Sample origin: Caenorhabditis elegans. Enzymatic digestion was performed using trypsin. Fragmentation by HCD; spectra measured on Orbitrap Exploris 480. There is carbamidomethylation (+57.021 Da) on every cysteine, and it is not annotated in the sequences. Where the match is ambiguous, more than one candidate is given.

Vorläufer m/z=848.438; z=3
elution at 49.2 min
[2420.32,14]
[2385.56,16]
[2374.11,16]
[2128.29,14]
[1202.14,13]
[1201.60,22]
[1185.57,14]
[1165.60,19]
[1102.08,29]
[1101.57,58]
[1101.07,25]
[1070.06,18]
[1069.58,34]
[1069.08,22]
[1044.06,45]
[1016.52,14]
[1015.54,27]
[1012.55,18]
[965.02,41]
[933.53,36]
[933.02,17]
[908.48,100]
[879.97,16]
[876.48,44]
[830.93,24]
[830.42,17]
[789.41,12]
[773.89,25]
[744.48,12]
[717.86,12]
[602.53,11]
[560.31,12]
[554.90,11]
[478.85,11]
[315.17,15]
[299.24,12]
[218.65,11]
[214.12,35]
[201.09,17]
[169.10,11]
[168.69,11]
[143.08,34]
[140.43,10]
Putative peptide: AAAENGTIGVLLWRPAM[Oxidation]TDQSAVR
Reliability: very likely, 90%
Theoretical neutral mass: 2542.2962 Da; Matched intensity: 60%; Bond coverage: 10 of 23; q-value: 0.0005; Protein match: Microtubule-associated protein futsch (maph-1.2, A9UJN7); Taxon: Caenorhabditis elegans; Observed mass: 2542.292 Da; Order not fixed by the main ion series: V10-L11, L12-D19, Q20-R24
Peak labels:
143.08  b2
214.12  b3
560.31  y5
773.89  y13(2+)
876.48  y16-CH4SO(2+)
879.97  y15(2+)
908.48  y16(2+)
933.02  y17-CH4SO(2+)
933.53  y17-CH4SO(2+) isotope
965.02  y17(2+)
1015.54  y18(2+)
1044.06  y19(2+)
1069.08  y20-CH4SO(2+)
1069.58  y20-CH4SO(2+) isotope
1101.07  y20(2+)
1101.57  y20(2+) isotope
1165.60  y21(2+)